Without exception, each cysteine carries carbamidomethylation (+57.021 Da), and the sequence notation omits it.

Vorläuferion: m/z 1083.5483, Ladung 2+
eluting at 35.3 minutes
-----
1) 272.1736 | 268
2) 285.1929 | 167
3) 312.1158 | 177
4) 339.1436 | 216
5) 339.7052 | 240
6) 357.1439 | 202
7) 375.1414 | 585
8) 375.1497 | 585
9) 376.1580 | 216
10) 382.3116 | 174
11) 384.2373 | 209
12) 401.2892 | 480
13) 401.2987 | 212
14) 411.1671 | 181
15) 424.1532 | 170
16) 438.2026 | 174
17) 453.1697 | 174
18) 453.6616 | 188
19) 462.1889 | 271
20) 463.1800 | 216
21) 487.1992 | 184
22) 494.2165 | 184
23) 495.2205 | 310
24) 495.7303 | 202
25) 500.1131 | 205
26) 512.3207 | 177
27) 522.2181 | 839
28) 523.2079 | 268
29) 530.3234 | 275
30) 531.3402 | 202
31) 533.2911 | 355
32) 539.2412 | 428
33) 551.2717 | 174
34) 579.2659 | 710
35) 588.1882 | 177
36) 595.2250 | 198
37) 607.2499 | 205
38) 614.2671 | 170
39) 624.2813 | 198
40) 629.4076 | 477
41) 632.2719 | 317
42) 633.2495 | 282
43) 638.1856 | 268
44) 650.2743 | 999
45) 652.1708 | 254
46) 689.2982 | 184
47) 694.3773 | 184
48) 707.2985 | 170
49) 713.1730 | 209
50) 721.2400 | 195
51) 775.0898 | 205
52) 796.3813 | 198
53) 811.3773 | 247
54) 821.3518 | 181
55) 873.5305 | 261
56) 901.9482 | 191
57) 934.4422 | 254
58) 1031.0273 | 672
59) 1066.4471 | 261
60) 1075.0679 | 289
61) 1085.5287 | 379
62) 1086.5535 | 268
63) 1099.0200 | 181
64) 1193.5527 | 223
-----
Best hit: TSDAFQGGGIQMTSGVVELLR [strong]
Modifications: none | Precursor mass error: +1.6 ppm | Backbone bonds with an ion: 9 of 20 | Protein: Photosystem I P700 chlorophyll a apoprotein A1 (psaA, D9IXH7)
Assignments:
-----
1) 272.1736 | 268 = unknown
2) 285.1929 | 167 = unknown
3) 312.1158 | 177 = unknown
4) 339.1436 | 216 = unknown
5) 339.7052 | 240 = unknown
6) 357.1439 | 202 = b4-18
7) 375.1414 | 585 = unknown
8) 375.1497 | 585 = b4
9) 376.1580 | 216 = unknown
10) 382.3116 | 174 = unknown
11) 384.2373 | 209 = unknown
12) 401.2892 | 480 = y3
13) 401.2987 | 212 = unknown
14) 411.1671 | 181 = unknown
15) 424.1532 | 170 = unknown
16) 438.2026 | 174 = unknown
17) 453.1697 | 174 = unknown
18) 453.6616 | 188 = unknown
19) 462.1889 | 271 = unknown
20) 463.1800 | 216 = unknown
21) 487.1992 | 184 = unknown
22) 494.2165 | 184 = unknown
23) 495.2205 | 310 = unknown
24) 495.7303 | 202 = unknown
25) 500.1131 | 205 = unknown
26) 512.3207 | 177 = y4-18
27) 522.2181 | 839 = b5
28) 523.2079 | 268 = unknown
29) 530.3234 | 275 = y4
30) 531.3402 | 202 = unknown
31) 533.2911 | 355 = unknown
32) 539.2412 | 428 = unknown
33) 551.2717 | 174 = unknown
34) 579.2659 | 710 = unknown
35) 588.1882 | 177 = unknown
36) 595.2250 | 198 = unknown
37) 607.2499 | 205 = unknown
38) 614.2671 | 170 = unknown
39) 624.2813 | 198 = unknown
40) 629.4076 | 477 = y5
41) 632.2719 | 317 = b6-18
42) 633.2495 | 282 = b6-17
43) 638.1856 | 268 = unknown
44) 650.2743 | 999 = b6
45) 652.1708 | 254 = unknown
46) 689.2982 | 184 = b7-18
47) 694.3773 | 184 = unknown
48) 707.2985 | 170 = b7
49) 713.1730 | 209 = unknown
50) 721.2400 | 195 = unknown
51) 775.0898 | 205 = unknown
52) 796.3813 | 198 = unknown
53) 811.3773 | 247 = unknown
54) 821.3518 | 181 = b9
55) 873.5305 | 261 = unknown
56) 901.9482 | 191 = unknown
57) 934.4422 | 254 = b10
58) 1031.0273 | 672 = unknown
59) 1066.4471 | 261 = unknown
60) 1075.0679 | 289 = unknown
61) 1085.5287 | 379 = unknown
62) 1086.5535 | 268 = unknown
63) 1099.0200 | 181 = unknown
64) 1193.5527 | 223 = unknown
-----

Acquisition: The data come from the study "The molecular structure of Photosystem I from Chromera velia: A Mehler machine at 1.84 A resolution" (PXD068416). Source species: Chromera velia. Sample conditions: extract: in-gel tryptic digest. Enzymatic digestion was performed using trypsin. Acquisition instrument: timsTOF SCP.